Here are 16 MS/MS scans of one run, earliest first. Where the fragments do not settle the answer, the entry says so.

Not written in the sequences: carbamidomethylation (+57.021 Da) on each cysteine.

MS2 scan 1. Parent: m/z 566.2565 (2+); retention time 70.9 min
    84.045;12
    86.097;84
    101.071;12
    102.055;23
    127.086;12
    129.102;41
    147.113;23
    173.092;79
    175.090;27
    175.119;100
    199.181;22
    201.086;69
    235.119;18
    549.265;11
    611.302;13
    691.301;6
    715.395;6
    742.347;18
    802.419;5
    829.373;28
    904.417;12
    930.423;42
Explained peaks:
84.045	imm(E-H2O)
102.055	imm(E)
129.102	y1-H2O
147.113	y1
173.092	a2
201.086	b2
611.302	y5
742.347	y6
829.373	y7
930.423	y8
What it could be:
1. AETSMSETFK picked at isotope +1	98%
Calculated monoisotopic mass: 1129.4961 Da
Backbone bonds with an ion: 5 of 9
From protein: Penicillin-binding protein 1B (mrcB, Q88DY5)
Protein's organism: Pseudomonas putida

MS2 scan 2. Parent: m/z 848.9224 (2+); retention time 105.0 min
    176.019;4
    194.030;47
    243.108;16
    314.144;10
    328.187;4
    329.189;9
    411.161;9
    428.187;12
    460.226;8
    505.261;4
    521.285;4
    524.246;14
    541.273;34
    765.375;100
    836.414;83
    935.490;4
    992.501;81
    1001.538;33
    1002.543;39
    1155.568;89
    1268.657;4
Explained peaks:
243.108	int. NQ
314.144	b3
411.161	b4-NH3
428.187	b4
505.261	y4
524.246	b5-NH3
541.273	b5
765.375	y6
836.414	y7
935.490	y8
992.501	y9
1155.568	y10
1268.657	y11
What it could be:
1. ANQNLYGVAPYQETK picked at isotope +1	99%
Calculated monoisotopic mass: 1694.8264 Da
Backbone bonds with an ion: 8 of 14
From protein: RNA polymerase-binding transcription factor DksA (dksA, Q88DX5)
Protein's organism: Pseudomonas putida

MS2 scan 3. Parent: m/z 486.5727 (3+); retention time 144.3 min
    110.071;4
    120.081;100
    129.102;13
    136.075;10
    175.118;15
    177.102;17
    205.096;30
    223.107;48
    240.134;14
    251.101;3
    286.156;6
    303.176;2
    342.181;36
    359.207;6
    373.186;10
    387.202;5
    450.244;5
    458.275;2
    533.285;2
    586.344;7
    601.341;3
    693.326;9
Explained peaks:
120.081	imm(F)
136.075	imm(Y)
175.118	y1
223.107	a2
251.101	b2
303.176	y2
450.244	y3
693.326	y5
What it could be:
1. SYLVDSVNEFQR picked at isotope +1	85%
Calculated monoisotopic mass: 1455.6994 Da
Backbone bonds with an ion: 5 of 11
From protein: DNA topoisomerase 4 subunit B (parE, Q88DB2)
Protein's organism: Pseudomonas putida

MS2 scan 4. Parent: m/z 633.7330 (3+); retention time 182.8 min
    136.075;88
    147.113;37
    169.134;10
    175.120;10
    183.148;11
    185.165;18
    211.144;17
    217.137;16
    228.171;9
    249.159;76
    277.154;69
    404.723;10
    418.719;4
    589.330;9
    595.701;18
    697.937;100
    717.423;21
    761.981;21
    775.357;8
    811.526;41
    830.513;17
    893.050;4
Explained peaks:
136.075	imm(Y)
147.113	y1
183.148	int. PL-CO
211.144	int. PL
228.171	y2-H2O
249.159	a2
277.154	b2
589.330	y6
595.701	y16^3
697.937	y13^2
717.423	y7
761.981	y14^2
811.526	y15^2
830.513	y8
893.050	y16^2
What it could be:
1. IYVKPLLQLIKNTGAVK picked at isotope +1	99%
Calculated monoisotopic mass: 1897.1765 Da
Backbone bonds with an ion: 8 of 16
From protein: Phosphoribosylformylglycinamidine cyclo-ligase (purM, Q88MA9)
Protein's organism: Pseudomonas putida

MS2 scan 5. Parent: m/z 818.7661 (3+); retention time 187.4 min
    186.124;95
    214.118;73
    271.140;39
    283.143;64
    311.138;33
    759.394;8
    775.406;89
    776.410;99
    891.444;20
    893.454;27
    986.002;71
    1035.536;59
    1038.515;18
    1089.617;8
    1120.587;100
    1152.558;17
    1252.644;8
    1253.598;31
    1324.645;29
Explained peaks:
186.124	a2
214.118	b2
271.140	b3
893.454	y16^2
986.002	y18^2
1035.536	y19^2
1120.587	y21^2
What it could be:
1. NVGLVNAGTWIRPDDVEATLGQK picked at isotope +1	60%

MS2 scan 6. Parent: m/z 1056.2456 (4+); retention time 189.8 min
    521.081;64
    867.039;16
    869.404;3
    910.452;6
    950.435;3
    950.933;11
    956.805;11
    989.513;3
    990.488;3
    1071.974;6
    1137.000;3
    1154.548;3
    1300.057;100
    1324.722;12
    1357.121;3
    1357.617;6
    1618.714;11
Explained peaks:
867.039	y22^3
950.435	y16^2
950.933	y16^2 iso1
1071.974	y18^2
1154.548	b11
1300.057	y22^2
What it could be:
1. SVSVEVEQQPAIELLPDDEGWYSGVAPCQAGDRYHYR picked at isotope +1	60%

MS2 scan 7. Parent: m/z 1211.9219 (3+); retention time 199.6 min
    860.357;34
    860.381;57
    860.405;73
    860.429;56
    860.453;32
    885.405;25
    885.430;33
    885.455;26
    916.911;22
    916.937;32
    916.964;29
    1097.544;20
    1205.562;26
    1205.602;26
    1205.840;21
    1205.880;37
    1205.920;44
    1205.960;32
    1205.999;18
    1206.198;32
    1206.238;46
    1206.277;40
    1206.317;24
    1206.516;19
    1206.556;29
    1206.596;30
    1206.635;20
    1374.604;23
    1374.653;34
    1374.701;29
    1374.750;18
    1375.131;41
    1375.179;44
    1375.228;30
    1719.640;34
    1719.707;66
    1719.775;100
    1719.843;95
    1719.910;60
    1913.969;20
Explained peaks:
860.405	y15^2
885.430	b8
916.937	y16^2
1205.602	parent-H2O^3
1205.920	parent-NH3^3
1374.653	y24^2
1719.775	y15
1913.969	b17
What it could be:
1. EVDGVKQEPFENVTIDIPEESQGKVMEEMGLR picked at isotope +1	30%
2. EVDGVKQEPFENVTIDIPEEAQGKVM[+15.9949]EEMGLR picked at isotope +1	30%

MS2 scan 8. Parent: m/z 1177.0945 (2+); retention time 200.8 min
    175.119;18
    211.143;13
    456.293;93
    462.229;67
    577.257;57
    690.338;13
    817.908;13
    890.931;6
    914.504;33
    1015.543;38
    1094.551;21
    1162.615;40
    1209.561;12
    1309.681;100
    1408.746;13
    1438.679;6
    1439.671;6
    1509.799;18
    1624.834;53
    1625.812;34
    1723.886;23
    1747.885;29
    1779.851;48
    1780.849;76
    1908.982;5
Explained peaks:
175.119	y1
211.143	int. IP
456.293	y4
914.504	y10
1015.543	y11
1162.615	y12
1309.681	y13
1408.746	y14
1438.679	b14
1439.671	b14 iso1
1509.799	y15
1624.834	y16
1723.886	y17
1908.982	y19
What it could be:
1. AGVSEGQVDTVFFTGGSSGIPALR picked at isotope +1	80%
2. AGVGESQVDTVFFTGGSSGIPALR picked at isotope +1	10%

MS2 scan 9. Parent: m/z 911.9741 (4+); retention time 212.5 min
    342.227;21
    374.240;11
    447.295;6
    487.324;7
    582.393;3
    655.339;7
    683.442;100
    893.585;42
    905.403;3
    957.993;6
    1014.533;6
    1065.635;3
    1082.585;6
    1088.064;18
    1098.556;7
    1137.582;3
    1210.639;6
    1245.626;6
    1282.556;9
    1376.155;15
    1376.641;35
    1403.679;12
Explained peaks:
342.227	y6^2
374.240	y3
447.295	y8^2
487.324	y4
582.393	b6
683.442	y6
893.585	y8
957.993	y17^2
1014.533	y18^2
1065.635	y10
1082.585	b11
1088.064	y19^2
1137.582	y20^2
1210.639	b12
1376.155	b25^2
What it could be:
1. AKGLLVEDQGAQCVFLDEFKNSEGDPLPVIVQK picked at isotope +1	50%
2. AKGLLVEDQGAQCVFLEEFKNSDGDPLPVIVQK picked at isotope +1	40%

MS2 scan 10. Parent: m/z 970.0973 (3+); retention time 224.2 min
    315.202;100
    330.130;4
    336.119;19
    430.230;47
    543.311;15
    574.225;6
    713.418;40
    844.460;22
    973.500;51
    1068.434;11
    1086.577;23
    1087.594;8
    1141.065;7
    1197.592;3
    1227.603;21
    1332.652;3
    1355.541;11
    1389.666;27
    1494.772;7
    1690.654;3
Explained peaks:
315.202	y3
336.119	int. YGD
430.230	y4
543.311	y5
713.418	y7
844.460	y8
973.500	y9
1086.577	y10
1332.652	y12
1389.666	y13
What it could be:
1. QGSGNYGYNAASGEYGDMIEMGILDPAK	85%
Calculated monoisotopic mass: 2907.2691 Da
Backbone bonds with an ion: 9 of 27

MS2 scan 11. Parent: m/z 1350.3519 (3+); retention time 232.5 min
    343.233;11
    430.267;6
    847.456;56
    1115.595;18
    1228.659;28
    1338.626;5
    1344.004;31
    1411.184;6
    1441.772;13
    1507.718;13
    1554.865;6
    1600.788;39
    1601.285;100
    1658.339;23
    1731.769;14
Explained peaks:
343.233	y3
430.267	y4
847.456	b7
1115.595	y11
1228.659	y12
1344.004	parent-NH3^3
1441.772	y14
1554.865	y15
1600.788	y30^2
1601.285	y30^2 iso1
What it could be:
1. SFLEEKLPGSRVEVEGEGCNFQLNVISDELAGLSPVK picked at isotope +2	55%

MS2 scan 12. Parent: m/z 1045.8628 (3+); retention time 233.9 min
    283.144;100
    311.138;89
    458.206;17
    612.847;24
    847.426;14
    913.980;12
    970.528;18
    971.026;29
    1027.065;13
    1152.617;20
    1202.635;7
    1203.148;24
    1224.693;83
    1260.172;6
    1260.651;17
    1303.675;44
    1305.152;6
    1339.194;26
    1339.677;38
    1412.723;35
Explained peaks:
283.144	a2
311.138	b2
458.206	b3
612.847	y12^2
913.980	y17^2
970.528	y18^2
971.026	y18^2 iso1
1027.065	y19^2
1202.635	y22^2
1224.693	y12
1260.172	y23^2
1303.675	y24^2
1339.194	y25^2
1412.723	y26^2
What it could be:
1. FYFASDTSYILCELSLPHGPHVIGVVGR picked at isotope +1	90%
Calculated monoisotopic mass: 3133.5695 Da
Backbone bonds with an ion: 9 of 27
From protein: Chromosome partitioning protein ParA (PP_0693, Q88Q05)
Protein's organism: Pseudomonas putida

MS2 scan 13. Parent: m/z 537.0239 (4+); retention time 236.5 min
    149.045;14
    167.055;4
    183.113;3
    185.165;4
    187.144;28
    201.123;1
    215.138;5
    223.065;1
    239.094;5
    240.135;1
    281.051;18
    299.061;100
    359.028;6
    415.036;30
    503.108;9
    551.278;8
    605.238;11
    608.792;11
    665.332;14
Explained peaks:
240.135	b3-H2O
551.278	y9^2
608.792	y10^2
665.332	y5
What it could be:
1. GTVITDEVLDGLEHGQWFK picked at isotope +1	60%

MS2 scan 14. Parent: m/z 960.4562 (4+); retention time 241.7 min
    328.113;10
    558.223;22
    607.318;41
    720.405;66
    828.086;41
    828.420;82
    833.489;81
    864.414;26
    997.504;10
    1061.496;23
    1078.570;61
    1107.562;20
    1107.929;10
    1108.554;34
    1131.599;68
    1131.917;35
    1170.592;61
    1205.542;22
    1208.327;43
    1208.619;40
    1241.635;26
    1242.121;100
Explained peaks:
558.223	b4
607.318	y5
720.405	y6
833.489	y7
997.504	b8
1205.542	y21^2
What it could be:
1. DQWQILNVANFVCEPERDGTNSDGCVIINFAQK picked at isotope +1	55%

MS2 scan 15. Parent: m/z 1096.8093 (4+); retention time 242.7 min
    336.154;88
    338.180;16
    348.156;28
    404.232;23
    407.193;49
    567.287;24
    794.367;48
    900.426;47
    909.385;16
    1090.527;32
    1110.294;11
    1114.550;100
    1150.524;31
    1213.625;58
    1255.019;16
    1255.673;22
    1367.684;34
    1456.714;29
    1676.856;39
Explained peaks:
336.154	b3
404.232	y3
407.193	b4
567.287	y4
900.426	y7
1114.550	y9
1213.625	y10
1456.714	y12
1676.856	b32-H2O^2
What it could be:
1. TAYAPVNVDSVAKLDKDLAPNLPTAYAQDQVTLDFAYWAK picked at isotope +1	50%

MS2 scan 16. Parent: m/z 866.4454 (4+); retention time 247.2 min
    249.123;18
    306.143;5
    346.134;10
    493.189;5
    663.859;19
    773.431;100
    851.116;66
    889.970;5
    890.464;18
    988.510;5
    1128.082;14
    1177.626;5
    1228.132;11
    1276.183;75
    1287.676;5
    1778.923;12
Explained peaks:
249.123	b2
306.143	int. TFG
346.134	b3-H2O
493.189	b4
663.859	y11^2
773.431	y6
851.116	y22^3
1276.183	y22^2
1287.676	b23^2
What it could be:
1. FTDETFGLPTVTDILQELDKPGRDPRPEFK picked at isotope +1	60%

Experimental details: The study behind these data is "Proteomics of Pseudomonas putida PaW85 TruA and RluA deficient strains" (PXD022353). The sample under study is from Pseudomonas putida KT2440. Sample details: strain: PaW85 (KT2440 isogenic); material: whole cells; genotype: wild type; medium: M9 glucose + casamino acids; time: mid-log phase. For digestion, trypsin was used. Recorded on LTQ Orbitrap XL.